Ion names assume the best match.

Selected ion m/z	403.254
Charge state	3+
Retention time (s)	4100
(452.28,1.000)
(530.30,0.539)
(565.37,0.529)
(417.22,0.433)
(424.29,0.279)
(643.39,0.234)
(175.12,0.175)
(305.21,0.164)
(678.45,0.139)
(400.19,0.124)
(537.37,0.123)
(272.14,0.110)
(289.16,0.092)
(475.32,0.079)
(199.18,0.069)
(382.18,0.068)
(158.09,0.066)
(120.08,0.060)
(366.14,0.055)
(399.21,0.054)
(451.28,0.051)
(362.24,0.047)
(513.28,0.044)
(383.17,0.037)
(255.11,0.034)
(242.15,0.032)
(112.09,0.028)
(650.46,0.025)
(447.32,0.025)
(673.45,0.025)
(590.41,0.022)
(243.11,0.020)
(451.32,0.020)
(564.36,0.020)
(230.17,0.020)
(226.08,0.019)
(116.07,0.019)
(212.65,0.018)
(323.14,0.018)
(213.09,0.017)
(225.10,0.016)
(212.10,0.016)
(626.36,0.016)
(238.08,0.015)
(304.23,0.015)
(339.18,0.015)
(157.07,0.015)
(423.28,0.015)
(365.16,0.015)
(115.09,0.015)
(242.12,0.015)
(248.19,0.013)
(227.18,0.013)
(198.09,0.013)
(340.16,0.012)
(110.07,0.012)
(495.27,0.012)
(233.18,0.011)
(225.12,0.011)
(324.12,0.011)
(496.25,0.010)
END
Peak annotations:
y1 +R 175.12
y2 +N 289.16
y3 +Q 417.22
y4 +I 530.30
y5 +L 643.39
b1 +(+304.21)-F 452.28
b2 +I 565.37
b3 +L 678.45
y1-NH3 158.09
y2-NH3 272.14
y3-H2O 399.21
y3-NH3 400.19
y4-NH3 513.28
y5-NH3 626.36
a1 424.29
a2 537.37
a3 650.46
IL-CO internal 199.18
IL internal 227.18
IQ internal 242.15
QN internal 243.11
immonium R-NH3 112.09
immonium F 120.08
tag ion 305.21
Top hit: (+304.21)-FILIQNR (very high)
Mods: a TMTpro tag on the N-terminus | Calculated monoisotopic mass: 1206.7409 Da | Intensity explained: 84% | Bond coverage: 6 of 6 | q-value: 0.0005 | Protein: AP-2 complex subunit sigma (Ap2s1, P62744) | Species: Rattus norvegicus

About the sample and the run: Biological source: Rattus norvegicus. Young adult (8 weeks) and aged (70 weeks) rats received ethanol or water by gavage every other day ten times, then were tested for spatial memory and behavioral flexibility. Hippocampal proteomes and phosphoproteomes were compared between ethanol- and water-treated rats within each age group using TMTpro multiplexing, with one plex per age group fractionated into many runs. Experimental condition: material: hippocampus; time: young adult (8 weeks old at start); tmt mix: ethanol gavage and water gavage rats; fraction: 22. Proteins were cut into peptides with trypsin. Acquired on Q Exactive HF.